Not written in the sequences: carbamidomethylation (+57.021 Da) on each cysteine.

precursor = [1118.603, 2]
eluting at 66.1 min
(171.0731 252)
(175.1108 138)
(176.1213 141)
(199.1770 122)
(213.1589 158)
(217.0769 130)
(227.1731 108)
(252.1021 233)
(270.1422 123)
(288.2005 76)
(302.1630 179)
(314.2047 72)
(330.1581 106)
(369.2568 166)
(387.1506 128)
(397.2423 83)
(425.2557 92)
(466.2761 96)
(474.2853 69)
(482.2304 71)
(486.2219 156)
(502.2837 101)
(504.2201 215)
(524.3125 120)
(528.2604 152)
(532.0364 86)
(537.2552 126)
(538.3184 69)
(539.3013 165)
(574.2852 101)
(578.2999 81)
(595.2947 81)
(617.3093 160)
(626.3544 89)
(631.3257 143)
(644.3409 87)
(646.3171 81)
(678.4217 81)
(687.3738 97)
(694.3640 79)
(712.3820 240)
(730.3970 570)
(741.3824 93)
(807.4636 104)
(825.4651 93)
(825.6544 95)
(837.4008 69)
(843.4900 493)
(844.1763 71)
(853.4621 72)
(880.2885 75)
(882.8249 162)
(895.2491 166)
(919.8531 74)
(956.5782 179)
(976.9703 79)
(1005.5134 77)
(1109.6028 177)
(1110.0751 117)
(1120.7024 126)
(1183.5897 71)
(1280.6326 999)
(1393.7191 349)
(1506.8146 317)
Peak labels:
a2	199.1770
internal VI	213.1589
b2	227.1731
y2	288.2005
b3	314.2047
b4-H2O	397.2423
y3	425.2557
b5	502.2837
y5	539.3013
b6	631.3257
b7-H2O	712.3820
b7	730.3970
b8-H2O	825.4651
b8	843.4900
y8	853.4621
b9	956.5782
y19²⁺	1005.5134
precursor-H2O²⁺	1109.6028
precursor-NH3²⁺	1110.0751
y11	1183.5897
y12	1280.6326
y13	1393.7191
y14	1506.8146
Likeliest peptide: LISTSEVILPNSENTVGGHLR
Confidence: near certain, 99%
PTMs: none | Theoretical neutral mass: 2235.1859 Da | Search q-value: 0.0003 | Observed mass: 2235.191 Da | Residues the ladder does not order: T4-S5, N11-E13, N14-V16, L20-R21

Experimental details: Sample organism: Morus alba. Experimental condition: material: suspension culture cells; extract: total protein, phenol extraction, tryptic digest. Proteins were cut into peptides with trypsin. Spectra from 6550 iFunnel Q-TOF LC/MS, fragmentation method CID.